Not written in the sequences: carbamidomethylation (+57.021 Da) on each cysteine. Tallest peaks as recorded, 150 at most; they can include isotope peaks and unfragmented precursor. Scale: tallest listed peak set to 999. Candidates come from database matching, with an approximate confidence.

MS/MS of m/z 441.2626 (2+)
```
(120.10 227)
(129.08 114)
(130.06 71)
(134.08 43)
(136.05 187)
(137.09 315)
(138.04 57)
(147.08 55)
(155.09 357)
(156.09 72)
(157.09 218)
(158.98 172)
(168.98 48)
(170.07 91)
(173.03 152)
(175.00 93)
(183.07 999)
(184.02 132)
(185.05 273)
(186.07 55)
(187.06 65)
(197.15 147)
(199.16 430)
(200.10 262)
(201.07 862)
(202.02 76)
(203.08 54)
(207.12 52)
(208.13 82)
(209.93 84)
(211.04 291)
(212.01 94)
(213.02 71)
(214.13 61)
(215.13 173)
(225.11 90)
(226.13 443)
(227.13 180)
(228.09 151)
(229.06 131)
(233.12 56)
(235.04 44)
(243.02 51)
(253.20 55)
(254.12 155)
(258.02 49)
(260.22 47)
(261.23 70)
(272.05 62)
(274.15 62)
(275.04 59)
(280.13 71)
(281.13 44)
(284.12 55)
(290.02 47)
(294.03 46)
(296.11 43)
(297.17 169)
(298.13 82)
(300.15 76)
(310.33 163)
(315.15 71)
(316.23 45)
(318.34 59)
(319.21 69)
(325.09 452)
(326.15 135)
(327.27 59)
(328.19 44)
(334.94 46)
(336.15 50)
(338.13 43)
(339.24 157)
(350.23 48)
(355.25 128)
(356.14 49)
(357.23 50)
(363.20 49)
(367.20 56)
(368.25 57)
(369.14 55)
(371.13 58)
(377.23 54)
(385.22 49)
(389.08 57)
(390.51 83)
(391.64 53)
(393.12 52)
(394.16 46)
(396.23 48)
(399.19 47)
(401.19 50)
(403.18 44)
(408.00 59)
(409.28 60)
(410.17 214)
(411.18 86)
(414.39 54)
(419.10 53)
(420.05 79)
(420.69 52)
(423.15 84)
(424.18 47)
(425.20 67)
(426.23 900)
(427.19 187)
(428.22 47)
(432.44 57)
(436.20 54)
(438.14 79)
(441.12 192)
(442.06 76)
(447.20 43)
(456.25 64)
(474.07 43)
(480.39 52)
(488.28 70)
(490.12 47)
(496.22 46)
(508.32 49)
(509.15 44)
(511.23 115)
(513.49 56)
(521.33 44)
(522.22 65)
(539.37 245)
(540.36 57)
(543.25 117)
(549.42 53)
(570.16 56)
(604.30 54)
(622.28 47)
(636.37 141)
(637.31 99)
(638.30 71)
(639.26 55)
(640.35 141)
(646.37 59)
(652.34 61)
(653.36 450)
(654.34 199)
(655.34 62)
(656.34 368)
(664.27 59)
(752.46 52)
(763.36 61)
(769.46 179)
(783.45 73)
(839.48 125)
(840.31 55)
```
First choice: EVNISLAK(+8.01)
P(correct): 99%
Molecular formula: C32[13C]6H68N8[15N]2O13
Precursor error: -0.3 ppm
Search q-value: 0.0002
Source protein: Nucleolar pre-ribosomal-associated protein 1 (URB1, P34241)
Organism: Saccharomyces cerevisiae
Residues whose order the peaks leave open: none
Assigned peaks:
155.09  y1
226.13  y2
339.24  y3
426.23  y4
539.37  y5
653.36  y6
752.46  y7
229.06  b2
456.25  b4
543.25  b5
656.34  b6
137.09  y1-H2O
208.13  y2-H2O
521.33  y5-H2O
636.37  y6-NH3
211.04  b2-H2O
325.09  b3-H2O
201.07  a2
315.15  a3
427.19  y4 13C
540.36  y5 13C
654.34  y6 13C

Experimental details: The sample originates from Saccharomyces cerevisiae. Sample conditions: material: chromatin fraction. The protease used was trypsin. The measurements used Orbitrap Fusion as the mass spectrometer and HCD for fragmentation. Fragment masses are of low resolution, good to about 0.5 m/z.